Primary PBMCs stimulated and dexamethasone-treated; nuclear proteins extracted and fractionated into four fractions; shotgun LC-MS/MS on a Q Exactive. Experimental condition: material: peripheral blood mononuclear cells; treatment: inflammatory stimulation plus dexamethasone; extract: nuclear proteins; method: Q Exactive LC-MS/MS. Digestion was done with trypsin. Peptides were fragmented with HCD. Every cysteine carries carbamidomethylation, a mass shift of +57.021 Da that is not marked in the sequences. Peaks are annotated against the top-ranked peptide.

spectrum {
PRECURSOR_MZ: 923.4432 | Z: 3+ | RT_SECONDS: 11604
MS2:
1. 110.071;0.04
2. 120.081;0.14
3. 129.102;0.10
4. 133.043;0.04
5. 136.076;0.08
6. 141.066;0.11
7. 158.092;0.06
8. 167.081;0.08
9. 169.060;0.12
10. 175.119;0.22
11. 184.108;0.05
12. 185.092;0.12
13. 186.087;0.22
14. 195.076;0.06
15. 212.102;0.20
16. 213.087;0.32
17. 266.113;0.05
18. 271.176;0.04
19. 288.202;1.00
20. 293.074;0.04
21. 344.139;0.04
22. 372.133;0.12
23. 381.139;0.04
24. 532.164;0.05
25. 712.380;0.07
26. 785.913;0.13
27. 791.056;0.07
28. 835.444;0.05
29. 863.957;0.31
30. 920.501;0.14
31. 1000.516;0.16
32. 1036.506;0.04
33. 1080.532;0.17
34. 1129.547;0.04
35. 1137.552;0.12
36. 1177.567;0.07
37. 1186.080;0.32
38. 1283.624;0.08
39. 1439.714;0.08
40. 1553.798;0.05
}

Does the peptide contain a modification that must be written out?
No, none to report.

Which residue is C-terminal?
Arginine [R].

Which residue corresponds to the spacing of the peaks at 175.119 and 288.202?
Here the gap is 113.083, a match for leucine or isoleucine (L/I) with its residue mass of 113.084.

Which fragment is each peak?
120.081 = immonium F | 133.043 = immonium C(cam) | 136.076 = immonium Y | 158.092 = a2 | 169.060 = b2-NH3 | 175.119 = y1 | 184.108 = int(NP-CO) | 185.092 = int(PD-CO) | 186.087 = b2 | 212.102 = int(NP) | 213.087 = int(PD) | 266.113 = b3-NH3 | 271.176 = y2-NH3 | 288.202 = y2 | 372.133 = int(PNC) | 381.139 = b4-NH3 | 532.164 = int(PNCC) | 712.380 = y12++ | 785.913 = y13++ | 835.444 = y14++ | 863.957 = y15++ | 920.501 = y16++ | 1000.516 = y17++ | 1036.506 = y8-NH3 | 1080.532 = y18++ | 1137.552 = y19++ | 1177.567 = y20-NH3++ | 1186.080 = y20++ | 1553.798 = y13-NH3

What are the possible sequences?
ANPDPNCCLGVFGLSLYTTERDLR (very strong)

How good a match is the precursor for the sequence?
m/z calculated: 923.4425. Resulting error: +0.7 ppm.

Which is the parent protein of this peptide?
Transformer-2 protein homolog beta (TRA2B, P62995), residues 112 to 135.

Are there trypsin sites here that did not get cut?
Yes: after R21 (1 in all).

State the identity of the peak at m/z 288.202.
The peak at m/z 288.202 belongs to y2, i.e. the last 2 residues (LR), charge 1+.